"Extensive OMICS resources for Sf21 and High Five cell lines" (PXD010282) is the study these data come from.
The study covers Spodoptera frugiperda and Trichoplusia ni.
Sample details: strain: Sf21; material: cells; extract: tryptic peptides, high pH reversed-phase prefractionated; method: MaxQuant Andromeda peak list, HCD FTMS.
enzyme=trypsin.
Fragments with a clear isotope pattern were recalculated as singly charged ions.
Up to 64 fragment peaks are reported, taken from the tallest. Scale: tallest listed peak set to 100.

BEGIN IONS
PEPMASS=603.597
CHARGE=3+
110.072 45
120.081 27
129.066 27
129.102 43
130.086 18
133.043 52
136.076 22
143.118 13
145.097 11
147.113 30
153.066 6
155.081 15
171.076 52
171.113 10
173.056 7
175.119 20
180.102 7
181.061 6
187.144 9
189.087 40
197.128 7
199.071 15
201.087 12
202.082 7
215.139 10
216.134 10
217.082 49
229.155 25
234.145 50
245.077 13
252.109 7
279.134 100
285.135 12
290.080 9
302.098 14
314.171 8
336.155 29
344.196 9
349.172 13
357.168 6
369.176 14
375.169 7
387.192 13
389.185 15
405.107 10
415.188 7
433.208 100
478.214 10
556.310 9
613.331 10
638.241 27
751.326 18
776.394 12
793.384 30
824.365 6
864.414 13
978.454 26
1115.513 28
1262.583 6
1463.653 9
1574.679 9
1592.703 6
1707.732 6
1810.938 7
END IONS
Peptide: TDESNFHNLLC[Carbamidomethyl]EDSK (confidence 99%)
Modified residues: carbamidomethylation on C11 | Explained intensity: 44% | Bond coverage: 13 of 14 | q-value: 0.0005 | Residues whose order the peaks leave open: S4-N5
Marked peaks:
110.072  Imm-H
120.081  Imm-F
129.102  y1-H2O
130.086  y1-NH3
133.043  Imm-C(cam)
147.113  y1
189.087  a2
199.071  b2-H2O
216.134  y2-H2O
217.082  b2
234.145  y2
349.172  y3
405.107  internal C[Carbamidomethyl]ED
478.214  y4
638.241  y5
751.326  y6
864.414  y7
978.454  y8
1115.513  y9
1262.583  y10
1463.653  y12
1574.679  y13-H2O
1592.703  y13
1707.732  y14